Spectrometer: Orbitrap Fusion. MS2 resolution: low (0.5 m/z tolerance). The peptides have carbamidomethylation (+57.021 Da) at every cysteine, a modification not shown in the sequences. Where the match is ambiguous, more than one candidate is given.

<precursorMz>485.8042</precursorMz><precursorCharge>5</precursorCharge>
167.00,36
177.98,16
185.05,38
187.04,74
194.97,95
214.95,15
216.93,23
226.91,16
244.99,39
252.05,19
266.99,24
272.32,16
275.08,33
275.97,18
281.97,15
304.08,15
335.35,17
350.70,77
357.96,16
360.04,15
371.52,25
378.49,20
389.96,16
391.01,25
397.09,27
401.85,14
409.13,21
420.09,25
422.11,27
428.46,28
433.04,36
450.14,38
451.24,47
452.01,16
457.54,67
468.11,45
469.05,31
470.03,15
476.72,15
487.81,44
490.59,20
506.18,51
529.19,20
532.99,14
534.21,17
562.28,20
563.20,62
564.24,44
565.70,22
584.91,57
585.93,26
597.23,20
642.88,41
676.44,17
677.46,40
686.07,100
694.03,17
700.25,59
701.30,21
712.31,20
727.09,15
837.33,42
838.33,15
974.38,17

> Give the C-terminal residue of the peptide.
R, arginine.

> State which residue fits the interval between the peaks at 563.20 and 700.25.
Gap 137.05: histidine (H), residue mass 137.06.

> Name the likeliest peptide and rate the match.
GHGSEEDEDVSDGHHHHGPSHR[Label:13C(6)15N(4)]
Match probability: 0.99
Competing matches: none

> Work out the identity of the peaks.
y12 2+ (686.07) | b2 (194.97) | y6 2+ (350.70) | y12 3+ (457.54) | y5 (563.20) | y6 (700.25) | y10 2+ (584.91) | y4 (506.18) | b5 (468.11) | y8 2+ (487.81) | y7 (837.33) | y1 (185.05) | b5-H2O (450.14) | a2 or y1-H2O (167.00) | y3 (409.13) | y6 M+1 (701.30) | b7 (712.31) | b6 (597.23) | b3 (252.05) | y8 (974.38) | y2-H2O (304.08) | y7 M+1 (838.33)

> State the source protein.
Sarcoplasmic reticulum histidine-rich calcium-binding protein (HRC, P23327), residues 218 to 239.

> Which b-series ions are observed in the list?
b2, b3, b5, b6 and b7.

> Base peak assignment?
The peak at m/z 686.07 comes from y12 2+, that is, the last 12 residues (SDGHHHHGPSHR), charge 2+.